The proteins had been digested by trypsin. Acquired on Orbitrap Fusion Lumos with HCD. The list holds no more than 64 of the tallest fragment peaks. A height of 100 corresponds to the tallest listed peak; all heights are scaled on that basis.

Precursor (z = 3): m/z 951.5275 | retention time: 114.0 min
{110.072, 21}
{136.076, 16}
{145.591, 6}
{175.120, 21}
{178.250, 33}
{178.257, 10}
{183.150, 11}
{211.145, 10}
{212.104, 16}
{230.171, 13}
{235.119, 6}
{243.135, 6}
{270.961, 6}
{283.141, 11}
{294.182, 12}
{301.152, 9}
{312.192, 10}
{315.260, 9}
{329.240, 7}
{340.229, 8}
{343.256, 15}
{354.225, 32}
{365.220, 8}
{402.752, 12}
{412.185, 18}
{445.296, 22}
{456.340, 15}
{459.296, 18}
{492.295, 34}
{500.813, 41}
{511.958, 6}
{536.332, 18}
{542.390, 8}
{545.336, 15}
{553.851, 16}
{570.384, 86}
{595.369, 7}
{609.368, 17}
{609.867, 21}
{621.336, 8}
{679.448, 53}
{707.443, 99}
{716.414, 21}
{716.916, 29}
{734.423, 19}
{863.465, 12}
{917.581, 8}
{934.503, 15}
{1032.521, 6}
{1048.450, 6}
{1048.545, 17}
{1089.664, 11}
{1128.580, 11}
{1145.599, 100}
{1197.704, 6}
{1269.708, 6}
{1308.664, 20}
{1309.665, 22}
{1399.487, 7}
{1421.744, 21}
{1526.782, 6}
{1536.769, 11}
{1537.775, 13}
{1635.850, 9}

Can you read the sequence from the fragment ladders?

The precursor ion at m/z 951.5275 carries charge 3+, so its neutral mass is 2851.561 Da.

y series, read from the C-terminus, starting from water plus a proton (19.018):
y1 175.120: +156.102 = R
y(n) 492.295: +317.175 = residues not identified by this step
y(n) 621.336: +129.041 = E
y(n) 734.423: +113.087 = L/I
y(n) 863.465: +129.042 = E
y(n) 934.503: +71.038 = A
y(n) 1048.545: +114.042 = N
y(n) 1145.599: +97.054 = P
y(n) 1308.664: +163.065 = Y
y(n) 1421.744: +113.080 = L/I
y(n) 1536.769: +115.025 = D
y(n) 1635.850: +99.081 = V
From the final y ion to the whole peptide (MH+): 1216.72 = residues not identified by this step

b series, N-terminal residue first, counted from a proton (1.007):
b1 343.256: +342.249 = L/I with the terminal +229.16
b2 456.340: +113.084 = L/I
b3 570.384: +114.044 = N
b4 707.443: +137.059 = H
b6 917.581: +210.138 = a mass that would fit L/I + P
b8 1089.664: +172.083 = a mass that would fit A + T

Across the two ladders, b 1089.664 to the complement of y 1635.850: 128.06 = Q

The steps fix (tmt)-LLNH{210.138}{172.083}QVDLYPNAELE{317.175}R, where a mass stands for residues that they leave open. L = Leu or Ile.

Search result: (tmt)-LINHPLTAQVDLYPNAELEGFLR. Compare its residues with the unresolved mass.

- PL: calculated 210.137, observed 210.138
- TA: calculated 172.085, observed 172.083
- GFL: calculated 317.174, observed 317.175
The peptide's calculated mass is 2851.544 Da.

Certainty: confident, 99%
Fragment assignments: 175.120 = y1 | 492.295 = y4 | 621.336 = y5 | 734.423 = y6 | 863.465 = y7 | 934.503 = y8 | 1048.545 = y9 | 1145.599 = y10 | 1308.664 = y11 | 1421.744 = y12 | 1536.769 = y13 | 1635.850 = y14 | 343.256 = b1 | 456.340 = b2 | 570.384 = b3 | 707.443 = b4 | 354.225 = b4^2 | 402.752 = b5^2 | 917.581 = b6 | 459.296 = b6^2 | 1089.664 = b8 | 545.336 = b8^2 | 609.368 = b9^2 | 716.414 = b11^2 | 1128.580 = y10-NH3 | 500.813 = b7-H2O^2 | 536.332 = b8-H2O^2 | 315.260 = a1 | 542.390 = a3 | 679.448 = a4 | 183.150 = internal-PL-CO | 211.145 = internal-PL | 212.104 = internal-PN | 235.119 = internal-HP | 243.135 = internal-EL | 283.141 = internal-PNA | 294.182 = internal-PLT-H2O | 301.152 = internal-TAQ | 312.192 = internal-PLT | 412.185 = internal-PNAE | 110.072 = immonium H | 136.076 = immonium Y | 230.171 = cleaved tag | 609.867 = b9^2 13C | 716.916 = b11^2 13C | 1309.665 = y11 13C | 1537.775 = y13 13C